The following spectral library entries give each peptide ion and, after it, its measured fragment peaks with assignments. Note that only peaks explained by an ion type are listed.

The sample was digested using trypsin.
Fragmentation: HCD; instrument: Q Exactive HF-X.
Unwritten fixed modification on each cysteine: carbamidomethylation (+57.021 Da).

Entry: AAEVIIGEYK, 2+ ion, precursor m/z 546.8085
(102.057 21) = immonium E
(115.088 53) = a(2)
(129.104 100) = y(1)-H2O
(130.088 40) = y(1)-NH3
(136.078 34) = immonium Y
(143.084 83) = b(2)
(147.115 98) = y(1)
(272.128 67) = b(3)
(310.180 46) = y(2)
(371.200 24) = b(4)
(496.247 58) = y(4)
(609.333 66) = y(5)
(722.419 66) = y(6)
(821.487 34) = y(7)
(950.531 25) = y(8)
Probability: 99%